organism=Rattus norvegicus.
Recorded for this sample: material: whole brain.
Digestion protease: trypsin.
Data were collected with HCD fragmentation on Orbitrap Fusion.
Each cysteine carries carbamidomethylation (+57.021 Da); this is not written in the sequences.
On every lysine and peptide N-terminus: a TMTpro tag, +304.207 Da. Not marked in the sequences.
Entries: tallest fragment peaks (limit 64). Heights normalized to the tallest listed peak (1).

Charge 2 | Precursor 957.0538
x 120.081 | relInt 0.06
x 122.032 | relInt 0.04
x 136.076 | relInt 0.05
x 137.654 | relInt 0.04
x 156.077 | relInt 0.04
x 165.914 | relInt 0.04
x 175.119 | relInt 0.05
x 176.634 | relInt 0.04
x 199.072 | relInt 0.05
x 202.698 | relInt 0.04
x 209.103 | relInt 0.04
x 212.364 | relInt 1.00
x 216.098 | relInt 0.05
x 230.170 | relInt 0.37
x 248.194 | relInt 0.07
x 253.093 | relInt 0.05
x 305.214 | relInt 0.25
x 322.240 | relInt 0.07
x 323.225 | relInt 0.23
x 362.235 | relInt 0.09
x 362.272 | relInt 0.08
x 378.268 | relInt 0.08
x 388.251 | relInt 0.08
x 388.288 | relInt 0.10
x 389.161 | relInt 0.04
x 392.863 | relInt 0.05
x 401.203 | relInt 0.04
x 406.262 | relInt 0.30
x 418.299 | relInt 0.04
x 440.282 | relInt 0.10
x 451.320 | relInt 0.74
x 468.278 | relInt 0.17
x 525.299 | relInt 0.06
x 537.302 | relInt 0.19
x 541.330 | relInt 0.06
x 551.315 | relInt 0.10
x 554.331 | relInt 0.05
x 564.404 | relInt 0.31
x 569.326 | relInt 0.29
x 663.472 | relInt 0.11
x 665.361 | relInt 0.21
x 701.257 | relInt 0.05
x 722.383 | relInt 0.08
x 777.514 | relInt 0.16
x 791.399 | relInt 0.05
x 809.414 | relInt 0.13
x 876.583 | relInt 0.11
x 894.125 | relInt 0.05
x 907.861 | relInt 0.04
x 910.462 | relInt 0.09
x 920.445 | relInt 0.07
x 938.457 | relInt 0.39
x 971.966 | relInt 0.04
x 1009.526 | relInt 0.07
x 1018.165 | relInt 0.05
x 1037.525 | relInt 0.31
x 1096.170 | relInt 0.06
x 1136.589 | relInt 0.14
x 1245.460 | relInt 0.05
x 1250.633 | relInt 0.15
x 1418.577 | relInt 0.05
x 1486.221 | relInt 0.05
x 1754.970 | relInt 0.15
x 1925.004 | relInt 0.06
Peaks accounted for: 451.320 [y(1) +K] | 564.404 [y(2) +L] | 663.472 [y(3) +V] | 777.514 [y(4) +N] | 876.583 [y(5) +V] | 406.262 [b(1) +T] | 537.302 [b(2) +M] | 665.361 [b(3) +Q] | 722.383 [b(4) +G] | 809.414 [b(5) +S] | 938.457 [b(6) +E] | 1037.525 [b(7) +V] | 1136.589 [b(8) +V] | 1250.633 [b(9) +N] | 791.399 [b(5)-H2O] | 920.445 [b(6)-H2O] | 378.268 [a(1)] | 910.462 [a(6)] | 1009.526 [a(7)] | 305.214 [intact tag]
Top candidate: TMQGSEVVNVLK [almost certain]
Monoisotopic mass: 1912.0949 Da | Error: -1.0 ppm | Intensity explained: 48% | Neutral mass: 1912.093 Da | Order taken from the database: none